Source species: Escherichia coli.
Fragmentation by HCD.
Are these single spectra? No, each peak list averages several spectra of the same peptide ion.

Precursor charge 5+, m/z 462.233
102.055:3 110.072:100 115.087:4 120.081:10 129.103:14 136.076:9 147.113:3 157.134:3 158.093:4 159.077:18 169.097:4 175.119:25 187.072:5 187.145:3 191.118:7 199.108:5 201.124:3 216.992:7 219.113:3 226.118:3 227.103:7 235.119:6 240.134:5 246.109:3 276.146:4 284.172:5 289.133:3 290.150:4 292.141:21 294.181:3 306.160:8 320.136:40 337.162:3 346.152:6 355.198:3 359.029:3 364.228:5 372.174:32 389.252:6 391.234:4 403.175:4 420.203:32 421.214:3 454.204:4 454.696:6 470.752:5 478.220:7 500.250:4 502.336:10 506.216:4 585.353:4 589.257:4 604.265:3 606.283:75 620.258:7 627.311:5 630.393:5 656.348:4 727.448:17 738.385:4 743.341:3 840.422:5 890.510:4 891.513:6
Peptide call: EM[Oxidation]LLDAMENPEKYPQLTIR (55%); else EMLLDAM[Oxidation]ENPEKYPQLTIR (35%)
Protein: Formate acetyltransferase 1 (pflB, P09373)
Position in protein: 714-732
Taxon: Escherichia coli
Peak assignments for the first candidate:
102.055,a1
136.076,immonium Y
158.093,y1-NH3
175.119,y1
364.228,y6^2
389.252,y3
502.336,y4
630.393,y5
727.448,y6
890.510,y7